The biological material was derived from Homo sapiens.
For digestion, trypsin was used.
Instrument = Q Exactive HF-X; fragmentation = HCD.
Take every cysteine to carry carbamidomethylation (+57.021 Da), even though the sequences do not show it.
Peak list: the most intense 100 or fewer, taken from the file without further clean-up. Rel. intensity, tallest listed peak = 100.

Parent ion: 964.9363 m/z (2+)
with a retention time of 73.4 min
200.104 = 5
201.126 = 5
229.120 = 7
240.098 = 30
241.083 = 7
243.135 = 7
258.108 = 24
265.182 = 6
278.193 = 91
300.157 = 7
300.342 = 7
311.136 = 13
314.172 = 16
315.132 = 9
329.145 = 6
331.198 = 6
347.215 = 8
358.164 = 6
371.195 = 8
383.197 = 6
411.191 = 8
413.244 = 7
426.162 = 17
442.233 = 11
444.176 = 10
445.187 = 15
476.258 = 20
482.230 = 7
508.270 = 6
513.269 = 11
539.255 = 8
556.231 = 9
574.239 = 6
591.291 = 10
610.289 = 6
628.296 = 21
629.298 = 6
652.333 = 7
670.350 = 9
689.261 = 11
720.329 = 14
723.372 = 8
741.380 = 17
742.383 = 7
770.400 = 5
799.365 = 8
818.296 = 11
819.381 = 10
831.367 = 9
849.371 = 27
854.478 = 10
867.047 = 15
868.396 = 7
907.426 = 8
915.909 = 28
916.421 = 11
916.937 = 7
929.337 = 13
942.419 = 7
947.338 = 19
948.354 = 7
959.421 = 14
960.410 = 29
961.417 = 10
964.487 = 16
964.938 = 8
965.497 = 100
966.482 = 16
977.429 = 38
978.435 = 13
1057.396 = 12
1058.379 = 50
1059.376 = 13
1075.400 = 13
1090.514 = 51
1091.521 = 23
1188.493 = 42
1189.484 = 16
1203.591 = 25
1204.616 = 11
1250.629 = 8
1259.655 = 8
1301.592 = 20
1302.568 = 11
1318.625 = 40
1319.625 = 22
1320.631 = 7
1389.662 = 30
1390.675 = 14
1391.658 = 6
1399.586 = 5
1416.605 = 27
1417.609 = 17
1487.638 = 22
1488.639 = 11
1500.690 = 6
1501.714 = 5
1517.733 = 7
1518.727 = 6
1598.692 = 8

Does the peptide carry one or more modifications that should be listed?
Yes, phosphorylation on S14 and a heavy SILAC label on R16.

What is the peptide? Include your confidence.
AIEQADLLQEEDES(ph)PR(+6)
Probability: 99%

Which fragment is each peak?
internal-QA = 200.104 | internal-DL-CO = 201.126 | internal-DL = 229.120 | internal-EQ-H2O = 240.098 | internal-IE = 243.135 | internal-EQ = 258.108 | y2 = 278.193 | internal-ADL = 300.157 | internal-EQA-H2O = 311.136 | b3 = 314.172 | internal-QAD = 315.132 | internal-EQA = 329.145 | y3-H3PO4 = 347.215 | internal-IEQ = 371.195 | internal-ADLL = 413.244 | b4 = 442.233 | internal-EQAD = 444.176 | y3 = 445.187 | y4-H3PO4 = 476.258 | b5 = 513.269 | y4-H2O = 556.231 | y4 = 574.239 | y5-H3PO4 = 591.291 | b6-H2O = 610.289 | b6 = 628.296 | b6 isotope = 629.298 | y5 = 689.261 | y6-H3PO4 = 720.329 | b7-H2O = 723.372 | b7 = 741.380 | b7 isotope = 742.383 | y6 = 818.296 | y7-H3PO4 = 849.371 | b8 = 854.478 | y7-H2O = 929.337 | y7 = 947.338 | precursor^2+ = 964.938 | y8-H3PO4 = 977.429 | y8-H3PO4 isotope = 978.435 | y8-H2O = 1057.396 | y8-NH3 = 1058.379 | y8-NH3 isotope = 1059.376 | y8 = 1075.400 | y9-H3PO4 = 1090.514 | y9-H3PO4 isotope = 1091.521 | y9 = 1188.493 | y10-H3PO4 = 1203.591 | y10 = 1301.592 | y11-H3PO4 = 1318.625 | y11-H3PO4 isotope = 1319.625 | y11-H3PO4 2nd isotope = 1320.631 | y12-H3PO4 = 1389.662 | y12-H3PO4 isotope = 1390.675 | y11-NH3 = 1399.586 | y11 = 1416.605 | y11 isotope = 1417.609 | y12 = 1487.638 | y12 isotope = 1488.639 | y13-H3PO4 = 1517.733 | y13-H3PO4 isotope = 1518.727 | y13-NH3 = 1598.692

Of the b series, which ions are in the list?
b3, b4, b5, b6, b7 and b8.

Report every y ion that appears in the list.
y2, y3, y4, y5, y6, y7, y8, y9, y10, y11 and y12.